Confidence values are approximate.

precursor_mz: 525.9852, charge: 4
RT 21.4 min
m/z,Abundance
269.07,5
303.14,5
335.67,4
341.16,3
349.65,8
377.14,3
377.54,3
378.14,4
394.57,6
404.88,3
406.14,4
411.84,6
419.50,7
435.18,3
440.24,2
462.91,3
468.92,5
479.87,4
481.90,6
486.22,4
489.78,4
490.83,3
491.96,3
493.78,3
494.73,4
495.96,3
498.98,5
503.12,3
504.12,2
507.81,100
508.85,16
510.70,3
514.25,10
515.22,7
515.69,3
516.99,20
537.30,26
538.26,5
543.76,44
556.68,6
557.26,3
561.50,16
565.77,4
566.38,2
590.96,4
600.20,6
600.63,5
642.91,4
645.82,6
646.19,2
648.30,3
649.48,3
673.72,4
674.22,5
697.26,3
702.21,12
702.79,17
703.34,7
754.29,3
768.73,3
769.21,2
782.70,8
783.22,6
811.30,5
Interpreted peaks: y3 (303.14); b4^2 or y6^2 (349.65); y4 (440.24); y15^3 (514.25); y5 (537.30); y5 M+1 (538.26); b3 (561.50); y6 (697.26); y14^2 (702.21); y7 (754.29); b13^2 (782.70); y8 (811.30)
Ranked matches:
1. (tmtpro)-QGAHGGGC(cam)TC(cam)GGC(cam)PHGAR	99%
Modified residues: a TMTpro tag on the N-terminus, carbamidomethylation on C8, carbamidomethylation on C10 and carbamidomethylation on C13; Formula: C75[13C]7H130N30[15N]2O27S3; Calculated mass: 2099.9121 Da; Precursor mass error: -0.2 ppm; Explained intensity: 22%; Cleavages seen: 8 of 17; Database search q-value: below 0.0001; Neutral mass: 2099.912 Da

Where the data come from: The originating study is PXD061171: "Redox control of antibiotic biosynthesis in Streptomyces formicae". This sample is of Streptomyces formicae origin. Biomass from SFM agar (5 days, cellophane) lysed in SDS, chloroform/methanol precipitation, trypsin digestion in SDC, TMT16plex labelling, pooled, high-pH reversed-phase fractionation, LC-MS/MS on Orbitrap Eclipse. Conditions of this sample: material: whole-cell biomass; medium: SFM agar; time: 5 days growth. Peptides were generated by digestion with trypsin. The mass spectrometer used was Orbitrap Eclipse, with CID as the fragmentation method. Fragments were measured at unit resolution, so match them within 0.5 m/z.